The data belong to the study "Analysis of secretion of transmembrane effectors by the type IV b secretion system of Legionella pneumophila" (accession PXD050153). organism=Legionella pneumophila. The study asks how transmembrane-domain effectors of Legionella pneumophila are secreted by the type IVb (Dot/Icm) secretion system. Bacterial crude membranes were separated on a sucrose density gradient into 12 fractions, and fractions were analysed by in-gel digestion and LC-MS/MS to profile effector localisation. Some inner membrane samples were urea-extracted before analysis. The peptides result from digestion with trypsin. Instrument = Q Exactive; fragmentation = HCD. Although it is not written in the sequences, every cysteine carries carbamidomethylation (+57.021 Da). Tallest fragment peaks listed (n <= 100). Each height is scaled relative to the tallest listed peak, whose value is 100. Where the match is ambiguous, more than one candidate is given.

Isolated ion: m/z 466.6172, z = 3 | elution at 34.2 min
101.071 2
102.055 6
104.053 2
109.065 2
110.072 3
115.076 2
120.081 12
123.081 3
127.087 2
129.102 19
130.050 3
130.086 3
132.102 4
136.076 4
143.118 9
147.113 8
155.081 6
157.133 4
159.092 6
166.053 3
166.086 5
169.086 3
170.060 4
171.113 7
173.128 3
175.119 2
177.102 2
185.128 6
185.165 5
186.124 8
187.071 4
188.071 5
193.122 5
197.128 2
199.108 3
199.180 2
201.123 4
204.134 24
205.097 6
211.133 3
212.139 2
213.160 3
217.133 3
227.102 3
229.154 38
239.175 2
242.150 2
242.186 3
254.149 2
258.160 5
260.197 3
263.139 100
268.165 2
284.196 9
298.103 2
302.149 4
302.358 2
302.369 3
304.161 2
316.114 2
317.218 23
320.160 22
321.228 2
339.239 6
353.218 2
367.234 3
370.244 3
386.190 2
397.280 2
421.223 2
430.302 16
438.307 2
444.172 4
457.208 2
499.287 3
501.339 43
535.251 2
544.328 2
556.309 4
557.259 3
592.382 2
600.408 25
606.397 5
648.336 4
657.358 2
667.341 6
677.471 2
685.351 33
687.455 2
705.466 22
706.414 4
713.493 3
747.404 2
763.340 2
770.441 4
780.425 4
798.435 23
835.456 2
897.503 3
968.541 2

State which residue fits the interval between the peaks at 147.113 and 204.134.
The difference is 57.021, which corresponds to glycine (G), residue mass 57.021.

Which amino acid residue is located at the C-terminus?
K, lysine.

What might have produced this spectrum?
KLQEGEIVALLGK
Conf.: 0.99
Other possibilities: n/a

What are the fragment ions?
  147.113 y1
  204.134 y2
  317.218 y3
  430.302 y4
  501.339 y5
  600.408 y6
  713.493 y7
  242.186 b2
  370.244 b3
  499.287 b4
  556.309 b5
  685.351 b6
  798.435 b7
  897.503 b8
  968.541 b9
  129.102 y1-H2O
  130.086 y1-NH3
  186.124 y2-H2O
  353.218 b3-NH3
  667.341 b6-H2O
  780.425 b7-H2O
  657.358 a6
  770.441 a7
  284.196 internal IVA
  298.103 internal EGE-H2O
  316.114 internal EGE
  397.280 internal IVAL
  444.172 internal QEGE
  101.071 Q immonium
  102.055 E immonium

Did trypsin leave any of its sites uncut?
1 altogether: after K1.